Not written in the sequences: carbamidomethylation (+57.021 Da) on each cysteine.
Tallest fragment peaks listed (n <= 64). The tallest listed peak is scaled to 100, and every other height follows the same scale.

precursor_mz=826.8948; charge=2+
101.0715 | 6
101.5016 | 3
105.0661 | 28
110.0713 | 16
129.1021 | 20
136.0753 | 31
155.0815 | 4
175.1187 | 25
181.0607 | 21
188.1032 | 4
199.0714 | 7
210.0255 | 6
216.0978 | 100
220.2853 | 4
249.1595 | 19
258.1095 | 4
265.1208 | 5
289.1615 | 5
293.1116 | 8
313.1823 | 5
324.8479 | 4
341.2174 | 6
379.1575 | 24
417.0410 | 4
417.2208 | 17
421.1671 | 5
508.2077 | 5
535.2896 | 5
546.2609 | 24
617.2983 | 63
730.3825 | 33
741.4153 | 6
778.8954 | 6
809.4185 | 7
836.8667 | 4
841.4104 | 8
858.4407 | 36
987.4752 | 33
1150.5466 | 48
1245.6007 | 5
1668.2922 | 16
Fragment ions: y1 +R at 175.1187 | y2 +N at 289.1615 | y3 +Q at 417.2208 | y4 +E at 546.2609 | y5 +A at 617.2983 | y6 +L at 730.3825 | y7 +Q at 858.4407 | y8 +E at 987.4752 | y9 +Y at 1150.5466 | y7-NH3 at 841.4104 | int(SQ-CO) at 188.1032 | int(SQ) at 216.0978 | int(EQ) at 258.1095 | int(YE) at 293.1116 | int(SQY) at 379.1575 | Q immonium at 101.0715 | Y immonium at 136.0753
Best hit: MRSQYEQLAEQNR
Conf.: almost certain, 99%
Calculated monoisotopic mass: 1651.7737 Da
Error: +0.8 ppm
Residues whose order the peaks leave open: M1-Q4

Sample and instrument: The sample was prepared from Homo sapiens. Sample conditions: strain: primary erythroid progenitor (CFU-E) cells; material: whole cell lysate; clinical group: healthy donor; treatment: unstimulated, growth factor deprived; method: label-free LC-MS/MS, Q Exactive. Precursors were fragmented using HCD.